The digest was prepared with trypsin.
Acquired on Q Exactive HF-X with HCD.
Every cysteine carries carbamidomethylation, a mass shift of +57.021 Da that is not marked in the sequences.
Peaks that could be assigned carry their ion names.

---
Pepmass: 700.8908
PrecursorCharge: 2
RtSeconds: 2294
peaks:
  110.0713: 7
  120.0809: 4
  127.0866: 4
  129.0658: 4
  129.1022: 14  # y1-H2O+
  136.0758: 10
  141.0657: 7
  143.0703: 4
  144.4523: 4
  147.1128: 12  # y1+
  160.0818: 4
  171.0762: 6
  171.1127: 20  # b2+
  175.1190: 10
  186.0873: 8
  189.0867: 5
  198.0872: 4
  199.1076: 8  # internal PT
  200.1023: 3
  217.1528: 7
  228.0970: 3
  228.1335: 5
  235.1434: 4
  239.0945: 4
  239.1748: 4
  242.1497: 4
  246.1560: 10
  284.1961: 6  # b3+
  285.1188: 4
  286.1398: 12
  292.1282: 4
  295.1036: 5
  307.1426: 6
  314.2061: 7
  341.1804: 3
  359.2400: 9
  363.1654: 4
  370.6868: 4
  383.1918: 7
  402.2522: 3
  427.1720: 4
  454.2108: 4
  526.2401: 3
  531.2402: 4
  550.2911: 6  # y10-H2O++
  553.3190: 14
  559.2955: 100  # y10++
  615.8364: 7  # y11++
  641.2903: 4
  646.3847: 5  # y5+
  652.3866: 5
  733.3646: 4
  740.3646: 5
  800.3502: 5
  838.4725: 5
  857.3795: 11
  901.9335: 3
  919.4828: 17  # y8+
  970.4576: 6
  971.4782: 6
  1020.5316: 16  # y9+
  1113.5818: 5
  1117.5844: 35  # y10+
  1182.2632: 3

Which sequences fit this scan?
IGLPTGSESK(+114.04)AVK
Confidence: very high
Next best: none found

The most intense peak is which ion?
Assignment for m/z 559.2955: y10++, i.e. the last 10 residues (PTGSESKAVK), charge 2+.

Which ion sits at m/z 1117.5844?
Assignment for m/z 1117.5844: y10+, i.e. the last 10 residues (PTGSESKAVK), charge 1+.